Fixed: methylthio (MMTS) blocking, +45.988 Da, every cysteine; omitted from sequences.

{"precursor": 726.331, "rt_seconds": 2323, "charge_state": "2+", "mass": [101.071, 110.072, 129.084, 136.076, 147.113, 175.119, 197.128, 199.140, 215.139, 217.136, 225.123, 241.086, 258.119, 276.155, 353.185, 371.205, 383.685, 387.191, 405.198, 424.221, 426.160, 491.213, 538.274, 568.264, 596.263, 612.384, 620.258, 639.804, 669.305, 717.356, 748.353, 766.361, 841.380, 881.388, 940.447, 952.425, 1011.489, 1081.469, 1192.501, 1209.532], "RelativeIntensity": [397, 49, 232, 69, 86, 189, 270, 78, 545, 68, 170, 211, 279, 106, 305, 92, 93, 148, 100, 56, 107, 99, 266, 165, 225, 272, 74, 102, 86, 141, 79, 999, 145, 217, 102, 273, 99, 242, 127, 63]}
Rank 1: EIQEADPTYEEK (confidence 0.99)
Modified residues: none; Bonds covered: 10 of 11; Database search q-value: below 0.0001; Precursor neutral mass: 1450.647 Da
Assigned peaks: 766.361 [y6] | 215.139 [a2] | 101.071 [imm Q] | 353.185 [b3-H2O] | 952.425 [y8] | 1081.469 [y9] | 596.263 [y10-H2O++] | 881.388 [y7] | 225.123 [b2-H2O] | 568.264 [y4] | 387.191 [y3-H2O] | 1192.501 [y10-NH3] | 276.155 [y2] | 405.198 [y3] | 491.213 [PTYE internal] | 383.685 [y6++] | 669.305 [y5] | 147.113 [y1] | 748.353 [y6-H2O] | 620.258 [PTYEE internal] | 136.076 [imm Y] | 1209.532 [y10]
Another precursor seems to contribute: QQALAVSTDPEHR (2+, m/z 726.37): 175.119 [y1] | 538.274 [y4] | 841.380 [y7] | 940.447 [y8] | 1011.489 [y9]

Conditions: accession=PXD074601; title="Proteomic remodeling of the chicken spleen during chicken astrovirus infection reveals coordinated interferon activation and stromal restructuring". Organism(s): Gallus gallus. The sample: strain: specific-pathogen-free White Leghorn; material: spleen; time: 4 days post-infection. For digestion, trypsin was used. Data acquired on Q Exactive.